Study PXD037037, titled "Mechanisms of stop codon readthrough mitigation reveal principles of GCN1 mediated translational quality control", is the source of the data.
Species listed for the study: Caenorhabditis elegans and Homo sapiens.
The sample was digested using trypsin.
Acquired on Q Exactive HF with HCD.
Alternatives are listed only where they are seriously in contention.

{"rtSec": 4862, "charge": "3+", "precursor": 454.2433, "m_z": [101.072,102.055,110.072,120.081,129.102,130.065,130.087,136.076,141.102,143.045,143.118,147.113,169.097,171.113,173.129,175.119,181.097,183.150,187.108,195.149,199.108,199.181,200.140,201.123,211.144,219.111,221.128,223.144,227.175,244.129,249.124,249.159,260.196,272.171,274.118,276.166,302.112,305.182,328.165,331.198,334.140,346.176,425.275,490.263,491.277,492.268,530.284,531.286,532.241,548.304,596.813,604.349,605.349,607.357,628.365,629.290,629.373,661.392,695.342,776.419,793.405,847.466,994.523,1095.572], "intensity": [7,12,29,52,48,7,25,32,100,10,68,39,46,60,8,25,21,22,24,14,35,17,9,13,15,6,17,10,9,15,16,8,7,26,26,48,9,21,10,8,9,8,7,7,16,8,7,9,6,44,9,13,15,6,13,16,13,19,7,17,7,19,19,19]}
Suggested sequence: APPTFADLGK[Carboxymethyl]SAK
Confidence in the match: fair
Other contenders: none in contention
Fragment annotation:
m/z 141.102: a2
m/z 120.081: immonium F
m/z 129.102: y1-H2O
m/z 169.097: b2
m/z 548.304: y5
m/z 147.113: y1
m/z 130.087: y1-NH3
m/z 305.182: y3
m/z 994.523: y9
m/z 661.392: y6
m/z 1095.572: y10
m/z 776.419: y7
m/z 629.290: int. PPTFAD
m/z 491.277: y4
m/z 201.123: y2-NH3
m/z 328.165: int. PTF-H2O
m/z 596.813: y11++
m/z 334.140: int. FAD
m/z 200.140: y2-H2O
m/z 346.176: int. PTF
m/z 331.198: y6++
m/z 532.241: int. PTFAD